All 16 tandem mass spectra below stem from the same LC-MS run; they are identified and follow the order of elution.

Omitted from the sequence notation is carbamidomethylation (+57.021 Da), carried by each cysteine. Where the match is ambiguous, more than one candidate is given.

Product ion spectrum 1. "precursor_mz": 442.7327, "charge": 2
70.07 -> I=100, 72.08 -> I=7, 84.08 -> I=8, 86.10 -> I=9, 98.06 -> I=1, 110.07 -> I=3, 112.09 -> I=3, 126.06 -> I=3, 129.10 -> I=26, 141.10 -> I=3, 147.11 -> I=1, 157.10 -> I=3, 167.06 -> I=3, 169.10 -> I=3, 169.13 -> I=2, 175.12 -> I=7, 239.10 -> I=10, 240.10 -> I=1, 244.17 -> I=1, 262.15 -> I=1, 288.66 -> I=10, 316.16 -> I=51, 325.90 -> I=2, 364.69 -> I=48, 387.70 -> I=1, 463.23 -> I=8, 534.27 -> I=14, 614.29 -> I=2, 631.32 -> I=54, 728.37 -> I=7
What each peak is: 70.07 (imm(P)), 72.08 (imm(V)), 112.09 (imm(R-NH3)), 129.10 (a2), 141.10 (PA-CO internal), 157.10 (b2), 169.10 (PA internal), 175.12 (y1), 262.15 (y2), 316.16 (y6++), 364.69 (y7++), 463.23 (y4), 534.27 (y5), 614.29 (y6-NH3), 631.32 (y6), 728.37 (y7)
Call: GVPPASNSR
ID confidence: near certain
Competing matches: none in contention
Backbone bonds with an ion: 6 of 8

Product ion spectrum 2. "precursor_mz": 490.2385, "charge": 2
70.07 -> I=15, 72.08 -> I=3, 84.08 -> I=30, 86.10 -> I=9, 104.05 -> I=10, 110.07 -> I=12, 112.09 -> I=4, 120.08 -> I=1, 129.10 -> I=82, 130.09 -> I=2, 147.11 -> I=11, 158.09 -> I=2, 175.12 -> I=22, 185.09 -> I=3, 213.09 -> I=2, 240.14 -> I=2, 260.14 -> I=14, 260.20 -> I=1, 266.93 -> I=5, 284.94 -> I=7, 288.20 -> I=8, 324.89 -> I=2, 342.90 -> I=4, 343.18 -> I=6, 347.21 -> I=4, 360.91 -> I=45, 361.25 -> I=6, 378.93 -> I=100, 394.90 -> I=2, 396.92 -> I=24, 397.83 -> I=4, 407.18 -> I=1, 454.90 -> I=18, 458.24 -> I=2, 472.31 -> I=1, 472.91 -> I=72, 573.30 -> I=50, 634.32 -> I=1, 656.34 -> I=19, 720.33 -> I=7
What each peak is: 70.07 (imm(P)), 84.08 (imm(K-NH3)), 104.05 (imm(M)), 112.09 (imm(R-NH3)), 158.09 (y1-NH3), 175.12 (y1), 260.14 (b2), 343.18 (b3-CH4SO), 347.21 (y3), 407.18 (b3), 458.24 (y4-H2O), 573.30 (y5), 656.34 (y6-CH4SO), 720.33 (y6)
Call: MKM[+15.9949]PETAR
ID confidence: near certain
Competing matches: none in contention
Backbone bonds with an ion: 4 of 7

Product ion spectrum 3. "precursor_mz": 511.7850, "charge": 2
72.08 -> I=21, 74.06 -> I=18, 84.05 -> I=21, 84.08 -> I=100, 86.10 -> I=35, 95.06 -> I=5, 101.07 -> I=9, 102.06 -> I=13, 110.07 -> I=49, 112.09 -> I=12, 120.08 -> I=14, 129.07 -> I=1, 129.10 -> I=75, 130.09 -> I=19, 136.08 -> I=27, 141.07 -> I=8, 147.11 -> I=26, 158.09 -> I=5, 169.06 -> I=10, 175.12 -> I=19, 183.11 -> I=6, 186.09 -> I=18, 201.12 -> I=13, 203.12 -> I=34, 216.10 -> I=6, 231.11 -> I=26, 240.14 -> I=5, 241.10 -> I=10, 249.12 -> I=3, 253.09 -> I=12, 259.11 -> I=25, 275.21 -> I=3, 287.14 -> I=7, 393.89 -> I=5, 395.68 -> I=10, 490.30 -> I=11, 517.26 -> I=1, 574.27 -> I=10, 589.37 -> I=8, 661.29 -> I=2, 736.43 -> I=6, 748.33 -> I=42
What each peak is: 72.08 (imm(V)), 74.06 (imm(T)), 84.05 (imm(Q-NH3)), 84.08 (imm(K-NH3)), 101.07 (imm(Q)), 120.08 (imm(F)), 129.10 (y1-H2O), 130.09 (y1-NH3), 147.11 (y1), 158.09 (a2), 169.06 (b2-NH3), 186.09 (b2), 275.21 (y2), 287.14 (b3), 490.30 (y4), 589.37 (y5), 736.43 (y6)
Call: ANTFVSQKK
ID confidence: near certain
Competing matches: none in contention
Backbone bonds with an ion: 6 of 8

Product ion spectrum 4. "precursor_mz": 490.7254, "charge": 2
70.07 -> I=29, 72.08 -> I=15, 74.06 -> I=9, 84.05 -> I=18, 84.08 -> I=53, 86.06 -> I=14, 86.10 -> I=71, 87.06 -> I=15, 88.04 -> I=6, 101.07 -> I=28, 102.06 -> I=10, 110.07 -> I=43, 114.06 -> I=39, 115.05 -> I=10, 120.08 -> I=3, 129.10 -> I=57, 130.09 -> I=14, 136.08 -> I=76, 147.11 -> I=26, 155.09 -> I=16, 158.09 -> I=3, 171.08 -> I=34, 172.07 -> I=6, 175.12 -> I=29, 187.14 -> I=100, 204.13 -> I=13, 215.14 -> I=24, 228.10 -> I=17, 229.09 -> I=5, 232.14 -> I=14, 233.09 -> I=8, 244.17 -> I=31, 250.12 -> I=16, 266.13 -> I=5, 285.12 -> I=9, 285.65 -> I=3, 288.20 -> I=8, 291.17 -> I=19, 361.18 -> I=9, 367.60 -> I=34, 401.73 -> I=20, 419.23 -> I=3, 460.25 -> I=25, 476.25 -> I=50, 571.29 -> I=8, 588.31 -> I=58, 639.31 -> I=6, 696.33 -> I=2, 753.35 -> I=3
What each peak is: 84.08 (imm(K-NH3)), 86.06 (a1), 114.06 (b1), 129.10 (y1-H2O), 130.09 (y1-NH3), 136.08 (imm(Y)), 147.11 (y1), 171.08 (b2), 204.13 (y2), 228.10 (b3), 229.09 (GGGG internal), 285.12 (b4), 291.17 (y3), 419.23 (y5), 476.25 (y6), 639.31 (y7), 696.33 (y8), 753.35 (y9)
Call: [+42.0106]-AGGGGYGGASGK
ID confidence: near certain
Competing matches: none in contention
Backbone bonds with an ion: 10 of 11

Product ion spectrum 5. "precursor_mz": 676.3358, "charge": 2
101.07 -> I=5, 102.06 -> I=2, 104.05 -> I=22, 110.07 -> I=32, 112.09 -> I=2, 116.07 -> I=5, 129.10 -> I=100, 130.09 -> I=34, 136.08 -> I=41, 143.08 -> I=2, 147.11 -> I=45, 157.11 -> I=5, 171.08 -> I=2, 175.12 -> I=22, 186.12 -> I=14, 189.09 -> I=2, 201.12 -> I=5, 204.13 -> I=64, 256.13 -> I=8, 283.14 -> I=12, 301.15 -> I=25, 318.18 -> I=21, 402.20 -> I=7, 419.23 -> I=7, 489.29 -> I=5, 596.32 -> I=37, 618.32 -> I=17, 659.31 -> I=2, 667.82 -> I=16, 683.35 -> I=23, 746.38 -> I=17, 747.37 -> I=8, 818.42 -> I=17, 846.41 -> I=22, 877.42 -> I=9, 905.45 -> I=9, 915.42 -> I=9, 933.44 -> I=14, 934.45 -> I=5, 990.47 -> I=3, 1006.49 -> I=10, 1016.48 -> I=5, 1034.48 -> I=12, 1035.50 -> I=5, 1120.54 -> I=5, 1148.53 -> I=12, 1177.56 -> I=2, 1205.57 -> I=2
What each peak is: 112.09 (imm(R-NH3)), 129.10 (y1-H2O), 130.09 (y1-NH3), 136.08 (imm(Y)), 147.11 (y1), 171.08 (ST-H2O internal), 186.12 (y2-H2O), 189.09 (ST internal), 204.13 (y2), 301.15 (y3-NH3), 318.18 (y3), 402.20 (y4-NH3), 419.23 (y4), 596.32 (b5), 667.82 (precursor-NH3++), 683.35 (b6), 818.42 (a7), 846.41 (b7), 905.45 (a8), 933.44 (b8), 1006.49 (a9), 1016.48 (b9-H2O), 1034.48 (b9), 1120.54 (a10), 1148.53 (b10)
Call: RPNIDSYSTNGK
ID confidence: near certain
Competing matches: none in contention
Backbone bonds with an ion: 7 of 11

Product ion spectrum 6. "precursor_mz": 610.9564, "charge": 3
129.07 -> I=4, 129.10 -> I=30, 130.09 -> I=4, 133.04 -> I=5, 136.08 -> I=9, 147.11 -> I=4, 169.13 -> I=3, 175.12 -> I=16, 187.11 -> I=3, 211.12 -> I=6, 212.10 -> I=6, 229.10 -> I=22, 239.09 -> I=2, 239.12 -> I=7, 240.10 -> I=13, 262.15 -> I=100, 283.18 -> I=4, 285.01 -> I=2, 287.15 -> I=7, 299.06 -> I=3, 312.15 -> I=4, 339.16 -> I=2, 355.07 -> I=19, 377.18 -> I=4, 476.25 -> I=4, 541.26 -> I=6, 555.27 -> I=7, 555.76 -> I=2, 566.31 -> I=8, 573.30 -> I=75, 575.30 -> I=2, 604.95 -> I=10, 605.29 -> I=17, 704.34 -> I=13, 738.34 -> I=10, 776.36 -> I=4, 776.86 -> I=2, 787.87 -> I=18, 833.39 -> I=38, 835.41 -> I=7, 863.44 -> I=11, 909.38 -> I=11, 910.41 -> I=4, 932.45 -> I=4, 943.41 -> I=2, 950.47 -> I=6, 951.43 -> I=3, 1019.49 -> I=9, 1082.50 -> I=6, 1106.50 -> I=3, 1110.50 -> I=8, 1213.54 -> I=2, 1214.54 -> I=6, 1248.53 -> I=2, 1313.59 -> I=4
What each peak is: 133.04 (imm(C(cam))), 175.12 (y1), 229.10 (MP internal), 239.12 (b2-H2O), 240.10 (b2-NH3), 262.15 (y2), 287.15 (y5++), 312.15 (PVD internal), 339.16 (b3-NH3), 377.18 (y3), 476.25 (y4), 566.31 (b5-NH3), 573.30 (y5), 604.95 (precursor-H2O+++), 605.29 (precursor-NH3+++), 704.34 (y6), 738.34 (y13++), 787.87 (y14++), 863.44 (b8-NH3), 950.47 (b9-NH3), 1110.50 (b10-NH3), 1248.53 (y11)
Call: QQVARPAESCMPVDSR
ID confidence: near certain
Competing matches: none in contention
Backbone bonds with an ion: 9 of 15

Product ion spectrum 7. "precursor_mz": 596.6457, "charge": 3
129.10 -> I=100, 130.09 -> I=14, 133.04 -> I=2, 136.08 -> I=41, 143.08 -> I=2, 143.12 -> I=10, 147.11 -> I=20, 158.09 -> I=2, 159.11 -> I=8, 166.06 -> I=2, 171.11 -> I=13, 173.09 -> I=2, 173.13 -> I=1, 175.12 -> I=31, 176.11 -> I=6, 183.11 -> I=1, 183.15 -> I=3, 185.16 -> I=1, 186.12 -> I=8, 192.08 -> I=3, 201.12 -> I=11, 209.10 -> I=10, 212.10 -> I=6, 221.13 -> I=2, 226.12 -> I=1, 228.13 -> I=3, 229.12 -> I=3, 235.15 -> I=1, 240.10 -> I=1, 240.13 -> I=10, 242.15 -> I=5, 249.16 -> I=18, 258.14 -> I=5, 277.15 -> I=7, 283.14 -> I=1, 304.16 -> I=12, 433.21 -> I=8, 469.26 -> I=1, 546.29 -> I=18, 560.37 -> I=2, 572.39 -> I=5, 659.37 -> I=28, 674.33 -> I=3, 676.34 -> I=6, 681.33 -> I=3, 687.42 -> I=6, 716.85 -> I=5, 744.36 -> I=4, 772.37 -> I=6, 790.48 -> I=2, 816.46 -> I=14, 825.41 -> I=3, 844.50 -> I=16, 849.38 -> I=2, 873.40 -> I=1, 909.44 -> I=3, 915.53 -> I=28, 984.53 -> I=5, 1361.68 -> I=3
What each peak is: 158.09 (y1-NH3), 175.12 (y1), 304.16 (y2), 433.21 (y3), 546.29 (y4), 659.37 (y5), 681.33 (y12++), 716.85 (y13++), 744.36 (b7), 772.37 (y14-NH3++), 844.50 (y7), 873.40 (b8), 915.53 (y8)
Call: KVQASDDEAGKLLEER
ID confidence: very likely
Competing matches: none in contention
Backbone bonds with an ion: 10 of 15

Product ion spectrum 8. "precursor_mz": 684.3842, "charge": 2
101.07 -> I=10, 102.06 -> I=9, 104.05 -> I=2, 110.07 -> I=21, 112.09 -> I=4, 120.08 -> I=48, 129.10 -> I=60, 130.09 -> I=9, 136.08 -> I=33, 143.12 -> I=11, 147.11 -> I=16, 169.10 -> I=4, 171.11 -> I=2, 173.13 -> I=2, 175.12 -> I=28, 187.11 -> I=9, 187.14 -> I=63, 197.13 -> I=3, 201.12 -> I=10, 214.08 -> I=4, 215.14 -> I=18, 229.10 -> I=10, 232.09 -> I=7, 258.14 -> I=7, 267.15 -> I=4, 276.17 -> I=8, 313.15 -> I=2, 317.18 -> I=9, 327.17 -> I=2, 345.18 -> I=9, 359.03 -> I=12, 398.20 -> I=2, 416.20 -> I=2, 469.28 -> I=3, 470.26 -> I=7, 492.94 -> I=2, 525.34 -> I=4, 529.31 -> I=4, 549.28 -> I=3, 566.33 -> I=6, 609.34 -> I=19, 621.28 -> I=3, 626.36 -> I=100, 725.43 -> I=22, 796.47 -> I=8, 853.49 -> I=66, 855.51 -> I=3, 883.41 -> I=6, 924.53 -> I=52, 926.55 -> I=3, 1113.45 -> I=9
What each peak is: 112.09 (imm(R-NH3)), 143.12 (GL-CO internal), 169.10 (b2-H2O), 171.11 (GL internal), 173.13 (SL-CO internal), 175.12 (y1), 187.11 (b2), 197.13 (VP internal), 201.12 (SL internal), 214.08 (SSG-H2O internal), 232.09 (SSG internal), 258.14 (SGL internal), 313.15 (b4-H2O), 345.18 (SSGL internal), 529.31 (y5), 609.34 (y6-NH3), 626.36 (y6), 725.43 (y7), 796.47 (y8), 853.49 (y9), 924.53 (y10)
Call: VSSGLAGAVPPSLGR
ID confidence: near certain
Competing matches: none in contention
Backbone bonds with an ion: 8 of 14

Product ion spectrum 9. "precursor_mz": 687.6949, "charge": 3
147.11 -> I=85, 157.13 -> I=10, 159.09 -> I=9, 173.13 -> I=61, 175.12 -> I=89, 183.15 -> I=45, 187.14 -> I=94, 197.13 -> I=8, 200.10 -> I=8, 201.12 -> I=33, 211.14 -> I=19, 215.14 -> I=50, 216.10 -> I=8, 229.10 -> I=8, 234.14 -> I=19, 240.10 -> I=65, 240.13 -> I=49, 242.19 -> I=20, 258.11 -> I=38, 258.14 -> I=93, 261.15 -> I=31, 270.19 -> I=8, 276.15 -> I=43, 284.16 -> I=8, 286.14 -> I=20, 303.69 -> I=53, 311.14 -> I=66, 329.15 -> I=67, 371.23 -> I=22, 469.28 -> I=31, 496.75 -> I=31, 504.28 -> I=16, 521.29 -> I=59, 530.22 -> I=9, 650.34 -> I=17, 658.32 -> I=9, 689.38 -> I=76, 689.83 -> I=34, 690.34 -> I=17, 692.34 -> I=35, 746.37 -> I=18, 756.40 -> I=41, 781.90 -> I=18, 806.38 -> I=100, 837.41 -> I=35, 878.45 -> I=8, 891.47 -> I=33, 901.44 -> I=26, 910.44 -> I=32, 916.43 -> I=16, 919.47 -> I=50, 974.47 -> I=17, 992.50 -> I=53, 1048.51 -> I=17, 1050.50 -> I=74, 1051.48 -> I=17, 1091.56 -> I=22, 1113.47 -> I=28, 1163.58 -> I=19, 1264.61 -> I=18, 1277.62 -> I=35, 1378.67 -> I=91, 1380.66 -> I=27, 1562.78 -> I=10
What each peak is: 147.11 (y1), 242.19 (b2), 258.14 (y2-H2O), 276.15 (y2), 311.14 (EQA-H2O internal), 329.15 (EQA internal), 371.23 (b3), 689.83 (y11++), 746.37 (y12++), 781.90 (y13++), 837.41 (y14-NH3++), 901.44 (y15-H2O++), 910.44 (y15++), 974.47 (y16++), 1050.50 (y8), 1163.58 (y9), 1277.62 (y10), 1378.67 (y11), 1562.78 (y13)
Call: IKEQAITNLCDRLTEEK
ID confidence: near certain
Competing matches: none in contention
Backbone bonds with an ion: 11 of 16

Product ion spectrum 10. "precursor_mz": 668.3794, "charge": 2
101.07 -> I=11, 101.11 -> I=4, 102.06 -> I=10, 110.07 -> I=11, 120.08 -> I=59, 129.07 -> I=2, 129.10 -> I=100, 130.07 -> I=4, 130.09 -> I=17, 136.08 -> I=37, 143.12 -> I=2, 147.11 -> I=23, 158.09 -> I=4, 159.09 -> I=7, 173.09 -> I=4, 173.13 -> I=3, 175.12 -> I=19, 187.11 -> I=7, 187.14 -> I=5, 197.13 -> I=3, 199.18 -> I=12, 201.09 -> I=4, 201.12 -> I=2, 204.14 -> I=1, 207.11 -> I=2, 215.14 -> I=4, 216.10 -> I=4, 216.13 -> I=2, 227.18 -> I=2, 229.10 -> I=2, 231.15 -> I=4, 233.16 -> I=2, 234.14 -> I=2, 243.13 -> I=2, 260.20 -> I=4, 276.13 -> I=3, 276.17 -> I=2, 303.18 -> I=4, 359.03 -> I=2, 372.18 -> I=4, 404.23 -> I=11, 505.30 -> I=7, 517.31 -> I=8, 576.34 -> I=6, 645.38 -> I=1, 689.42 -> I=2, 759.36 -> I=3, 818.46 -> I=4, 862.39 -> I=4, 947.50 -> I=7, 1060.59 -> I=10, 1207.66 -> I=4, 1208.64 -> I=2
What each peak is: 101.11 (a1), 102.06 (imm(E)), 120.08 (imm(F)), 129.10 (y1-H2O), 130.09 (y1-NH3), 147.11 (y1), 216.10 (ASG internal), 260.20 (y2), 276.17 (b2), 372.18 (LEE internal), 505.30 (y5), 576.34 (y6), 689.42 (y7), 818.46 (y8), 947.50 (y9), 1060.59 (y10), 1207.66 (y11)
Call: KFLEELASGTLK
ID confidence: near certain
Competing matches: none in contention
Backbone bonds with an ion: 9 of 11

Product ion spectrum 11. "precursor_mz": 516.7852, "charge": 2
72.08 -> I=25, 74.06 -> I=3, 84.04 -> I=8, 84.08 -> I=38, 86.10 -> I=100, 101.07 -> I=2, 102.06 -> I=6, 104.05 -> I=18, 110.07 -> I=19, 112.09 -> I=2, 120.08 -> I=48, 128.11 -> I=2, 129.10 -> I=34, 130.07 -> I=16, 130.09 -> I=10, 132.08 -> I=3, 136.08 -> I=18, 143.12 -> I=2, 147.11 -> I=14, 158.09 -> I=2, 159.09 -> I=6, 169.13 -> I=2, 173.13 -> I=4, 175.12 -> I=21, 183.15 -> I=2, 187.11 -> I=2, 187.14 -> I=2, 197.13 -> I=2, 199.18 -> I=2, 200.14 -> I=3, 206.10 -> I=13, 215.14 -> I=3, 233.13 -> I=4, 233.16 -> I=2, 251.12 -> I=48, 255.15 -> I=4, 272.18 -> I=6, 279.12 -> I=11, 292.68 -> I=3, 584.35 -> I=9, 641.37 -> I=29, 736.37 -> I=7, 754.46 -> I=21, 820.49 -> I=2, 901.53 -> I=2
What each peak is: 72.08 (imm(V)), 86.10 (imm(L/I)), 104.05 (imm(M)), 112.09 (imm(R-NH3)), 120.08 (imm(F)), 158.09 (y1-NH3), 169.13 (PV-CO internal), 175.12 (y1), 197.13 (PV internal), 251.12 (a2), 279.12 (b2), 292.68 (y5++), 584.35 (y5), 641.37 (y6), 754.46 (y7), 901.53 (y8)
Call: MFLGPVNVR
ID confidence: near certain
Competing matches: none in contention
Backbone bonds with an ion: 5 of 8

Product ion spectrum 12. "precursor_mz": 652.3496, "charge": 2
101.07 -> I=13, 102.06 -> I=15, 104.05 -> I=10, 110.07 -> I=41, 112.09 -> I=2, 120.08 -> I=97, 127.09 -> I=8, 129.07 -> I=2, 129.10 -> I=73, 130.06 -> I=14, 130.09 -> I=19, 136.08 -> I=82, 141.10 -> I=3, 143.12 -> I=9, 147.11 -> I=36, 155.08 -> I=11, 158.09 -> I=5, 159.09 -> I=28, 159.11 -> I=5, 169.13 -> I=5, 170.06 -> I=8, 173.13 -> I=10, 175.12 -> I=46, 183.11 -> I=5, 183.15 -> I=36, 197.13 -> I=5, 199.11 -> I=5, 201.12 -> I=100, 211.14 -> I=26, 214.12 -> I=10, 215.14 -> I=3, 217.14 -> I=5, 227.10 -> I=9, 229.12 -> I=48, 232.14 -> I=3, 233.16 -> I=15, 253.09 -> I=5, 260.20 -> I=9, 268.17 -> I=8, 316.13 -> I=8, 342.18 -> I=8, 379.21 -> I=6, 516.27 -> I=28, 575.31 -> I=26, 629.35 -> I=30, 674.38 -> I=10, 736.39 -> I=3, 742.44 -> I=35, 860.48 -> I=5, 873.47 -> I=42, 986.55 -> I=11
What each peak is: 104.05 (imm(M)), 110.07 (imm(H)), 112.09 (imm(R-NH3)), 120.08 (imm(F)), 127.09 (GP-CO internal), 136.08 (imm(Y)), 155.08 (GP internal), 158.09 (y1-NH3), 175.12 (y1), 183.15 (PL-CO internal), 211.14 (PL internal), 232.14 (y2), 268.17 (GPL internal), 342.18 (PLM internal), 379.21 (y3), 516.27 (y4), 629.35 (y5), 742.44 (y6), 873.47 (y7), 986.55 (y8)
Call: YGPLMLLHFGR
ID confidence: near certain
Competing matches: none in contention
Backbone bonds with an ion: 8 of 10

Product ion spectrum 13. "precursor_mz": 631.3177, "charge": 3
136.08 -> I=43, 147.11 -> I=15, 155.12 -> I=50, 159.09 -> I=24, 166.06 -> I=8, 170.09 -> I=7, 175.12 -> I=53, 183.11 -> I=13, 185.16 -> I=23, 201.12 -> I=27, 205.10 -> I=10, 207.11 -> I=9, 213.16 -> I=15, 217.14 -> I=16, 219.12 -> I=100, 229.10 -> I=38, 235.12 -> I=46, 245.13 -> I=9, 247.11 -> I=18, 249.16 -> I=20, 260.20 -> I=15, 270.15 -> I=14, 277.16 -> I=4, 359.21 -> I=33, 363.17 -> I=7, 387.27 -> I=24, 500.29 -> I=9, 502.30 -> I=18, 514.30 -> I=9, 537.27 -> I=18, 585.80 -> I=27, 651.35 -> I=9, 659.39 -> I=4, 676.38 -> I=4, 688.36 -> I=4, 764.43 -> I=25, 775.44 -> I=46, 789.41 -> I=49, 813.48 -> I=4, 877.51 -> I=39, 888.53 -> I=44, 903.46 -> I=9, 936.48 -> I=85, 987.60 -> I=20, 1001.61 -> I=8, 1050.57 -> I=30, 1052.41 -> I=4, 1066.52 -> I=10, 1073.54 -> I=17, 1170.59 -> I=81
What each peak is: 175.12 (y1), 183.11 (b2-CH4SO), 185.16 (VL-CO internal), 213.16 (VL internal), 219.12 (a2), 229.10 (b2-H2O), 235.12 (PH internal), 247.11 (b2), 270.15 (b3-CH4SO), 363.17 (SFAG internal), 387.27 (y3), 502.30 (y4), 537.27 (y9++), 585.80 (y10++), 688.36 (y6), 789.41 (y7), 936.48 (y8), 1073.54 (y9), 1170.59 (y10)
Call: M[+15.9949]VSFAGLPHFTADDVLR
ID confidence: near certain
Competing matches: none in contention
Backbone bonds with an ion: 9 of 16

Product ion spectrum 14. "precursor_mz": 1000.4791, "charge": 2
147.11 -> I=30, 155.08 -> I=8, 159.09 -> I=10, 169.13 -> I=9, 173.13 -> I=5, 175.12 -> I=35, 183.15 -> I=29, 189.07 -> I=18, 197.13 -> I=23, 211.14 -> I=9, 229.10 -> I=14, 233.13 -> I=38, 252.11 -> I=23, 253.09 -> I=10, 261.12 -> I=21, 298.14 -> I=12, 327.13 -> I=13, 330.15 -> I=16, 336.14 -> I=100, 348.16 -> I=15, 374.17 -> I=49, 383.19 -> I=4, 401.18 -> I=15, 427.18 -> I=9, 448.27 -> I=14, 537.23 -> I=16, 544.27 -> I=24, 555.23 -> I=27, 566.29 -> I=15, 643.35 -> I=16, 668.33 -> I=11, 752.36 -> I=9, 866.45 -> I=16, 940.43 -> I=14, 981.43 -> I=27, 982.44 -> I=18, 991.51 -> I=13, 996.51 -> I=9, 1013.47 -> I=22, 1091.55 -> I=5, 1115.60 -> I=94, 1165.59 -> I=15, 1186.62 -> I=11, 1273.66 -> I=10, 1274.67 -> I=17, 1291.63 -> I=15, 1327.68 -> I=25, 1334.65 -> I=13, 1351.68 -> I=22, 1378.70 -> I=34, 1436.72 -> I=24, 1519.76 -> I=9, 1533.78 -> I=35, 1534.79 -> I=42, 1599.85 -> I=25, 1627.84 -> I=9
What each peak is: 147.11 (y1), 189.07 (b2), 298.14 (PAE internal), 330.15 (PYS-H2O internal), 336.14 (b3), 348.16 (PYS internal), 427.18 (PAEE internal), 448.27 (y4), 1115.60 (y11), 1186.62 (y12), 1273.66 (y13), 1436.72 (y14), 1533.78 (y15), 1534.79 (y15 iso1)
Call: MGFMPYSAPAEEGAISTLK
ID confidence: near certain
Competing matches: none in contention
Backbone bonds with an ion: 9 of 18

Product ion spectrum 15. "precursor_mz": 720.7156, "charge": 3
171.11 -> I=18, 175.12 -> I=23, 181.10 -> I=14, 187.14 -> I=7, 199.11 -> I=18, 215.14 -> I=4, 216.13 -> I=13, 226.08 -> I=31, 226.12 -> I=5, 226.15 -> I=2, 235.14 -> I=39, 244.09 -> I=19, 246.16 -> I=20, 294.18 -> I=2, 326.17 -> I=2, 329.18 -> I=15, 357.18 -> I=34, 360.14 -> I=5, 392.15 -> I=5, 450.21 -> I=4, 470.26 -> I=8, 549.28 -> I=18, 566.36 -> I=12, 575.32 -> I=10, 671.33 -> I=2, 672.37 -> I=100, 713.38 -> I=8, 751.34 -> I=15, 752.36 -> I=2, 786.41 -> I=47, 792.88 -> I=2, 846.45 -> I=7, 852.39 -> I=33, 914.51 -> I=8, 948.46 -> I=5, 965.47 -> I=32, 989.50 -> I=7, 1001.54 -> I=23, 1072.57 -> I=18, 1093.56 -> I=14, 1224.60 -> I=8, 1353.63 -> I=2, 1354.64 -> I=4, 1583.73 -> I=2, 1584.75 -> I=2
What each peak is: 171.11 (VA internal), 175.12 (y1), 216.13 (SK internal), 226.08 (b2-H2O), 244.09 (b2), 246.16 (y2), 329.18 (a3), 357.18 (b3), 392.15 (DFE internal), 470.26 (b4), 575.32 (y5), 672.37 (y6), 713.38 (b6), 786.41 (y7), 914.51 (y8), 989.50 (b8), 1001.54 (y9), 1072.57 (y10)
Call: [+42.0106]-SNLLKDFEVASKNPSLEAR
ID confidence: near certain
Competing matches: none in contention
Backbone bonds with an ion: 13 of 18

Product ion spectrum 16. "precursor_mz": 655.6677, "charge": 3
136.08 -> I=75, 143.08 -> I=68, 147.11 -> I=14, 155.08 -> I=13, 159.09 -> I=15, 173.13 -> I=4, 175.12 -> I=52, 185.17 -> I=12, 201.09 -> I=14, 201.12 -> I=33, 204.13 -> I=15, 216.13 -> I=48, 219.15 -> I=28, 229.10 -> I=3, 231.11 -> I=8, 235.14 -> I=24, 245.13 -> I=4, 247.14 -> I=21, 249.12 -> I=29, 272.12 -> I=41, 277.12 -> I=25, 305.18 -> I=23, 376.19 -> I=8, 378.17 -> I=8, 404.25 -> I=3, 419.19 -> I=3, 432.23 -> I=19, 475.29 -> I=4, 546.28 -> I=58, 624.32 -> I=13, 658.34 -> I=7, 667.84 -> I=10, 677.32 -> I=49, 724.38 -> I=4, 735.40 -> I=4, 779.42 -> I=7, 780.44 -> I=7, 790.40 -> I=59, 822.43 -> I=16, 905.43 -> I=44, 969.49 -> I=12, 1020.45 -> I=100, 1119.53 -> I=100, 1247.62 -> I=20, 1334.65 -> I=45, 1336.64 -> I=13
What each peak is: 143.08 (b2), 159.09 (imm(W)), 173.13 (IS-CO internal), 175.12 (y1), 201.09 (AE internal), 201.12 (IS internal), 216.13 (SK internal), 219.15 (FV-CO internal), 245.13 (LM internal), 247.14 (FV internal), 249.12 (EF-CO internal), 272.12 (b3), 277.12 (EF internal), 376.19 (EFV internal), 419.19 (b4), 432.23 (y3), 546.28 (y4), 624.32 (y10++), 667.84 (y11++), 677.32 (y5), 724.38 (y12++), 790.40 (y6), 905.43 (y7), 1020.45 (y8), 1119.53 (y9), 1247.62 (y10), 1334.65 (y11)
Call: AAEFVISKVDDLMNWAR
ID confidence: near certain
Competing matches: none in contention
Backbone bonds with an ion: 14 of 16

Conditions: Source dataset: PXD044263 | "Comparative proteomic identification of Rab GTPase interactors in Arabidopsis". Sample species: Arabidopsis thaliana. The study sought candidate interactors of post-Golgi Rab GTPases in Arabidopsis roots. GFP-tagged RAB-A5c, RAB-A2a and RAB-G3f were pulled down with anti-GFP beads from crosslinked microsomes, with untagged wild-type Col-0 plants as control, about three replicates per line. Interactor lists were ranked by comparing the proteomes. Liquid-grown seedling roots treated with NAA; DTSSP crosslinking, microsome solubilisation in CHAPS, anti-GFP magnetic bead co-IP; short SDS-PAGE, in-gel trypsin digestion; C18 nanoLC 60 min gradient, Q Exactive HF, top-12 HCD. Conditions of this sample: strain: Col-0; material: roots; treatment: naphthyl acetic acid; dose: 5 µM; time: 3 days after treatment (17 days growth); medium: 0.3x Murashige and Skoog, 1% sucrose, liquid; extract: anti-GFP co-immunoprecipitation of crosslinked microsomes. Protein digestion was performed with trypsin.